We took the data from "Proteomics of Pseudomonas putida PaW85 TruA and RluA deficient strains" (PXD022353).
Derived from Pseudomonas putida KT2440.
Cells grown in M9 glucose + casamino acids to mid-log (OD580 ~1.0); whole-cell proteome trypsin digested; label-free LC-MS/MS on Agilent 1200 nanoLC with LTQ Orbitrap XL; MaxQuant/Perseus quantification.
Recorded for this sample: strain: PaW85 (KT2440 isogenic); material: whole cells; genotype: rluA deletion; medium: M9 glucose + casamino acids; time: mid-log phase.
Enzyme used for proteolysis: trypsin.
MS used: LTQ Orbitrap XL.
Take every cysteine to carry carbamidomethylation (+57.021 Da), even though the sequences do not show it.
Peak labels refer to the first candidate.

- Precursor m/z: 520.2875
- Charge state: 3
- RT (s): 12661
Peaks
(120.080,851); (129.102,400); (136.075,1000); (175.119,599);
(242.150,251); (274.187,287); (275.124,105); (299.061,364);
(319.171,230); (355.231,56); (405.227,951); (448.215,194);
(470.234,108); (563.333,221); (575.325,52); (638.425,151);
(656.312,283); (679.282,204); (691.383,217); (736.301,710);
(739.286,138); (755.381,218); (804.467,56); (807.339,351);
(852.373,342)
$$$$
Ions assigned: 175.12 y1 +R | 563.33 y4 +LFQ | 691.38 y5 +Q | 804.47 y6 +L | 470.23 b4 | 656.31 b5 +W | 755.38 b6 +V | 120.08 imm F
Best candidate: TRPDWVLQLFQR 0.98
Modifications: none
Elemental formula: C72H111N21O18
Theoretical neutral mass: 1557.8416 Da
Mass error: -0.6 ppm
Protein match: DNA alkylation repair protein (PP_3610, Q88GV7)
Position in protein: 222-233
Taxon: Pseudomonas putida
Residues whose order the peaks leave open: T1-D4, L9-Q11
Another precursor seems to contribute: LQLLGLLAGCAEGSR/3 at m/z 519.95, with 242.15 b2 | 319.17 y3 | 355.23 b3 | 448.22 y4 | 638.43 b6 | 679.28 y6 | 736.30 y7 | 807.34 y8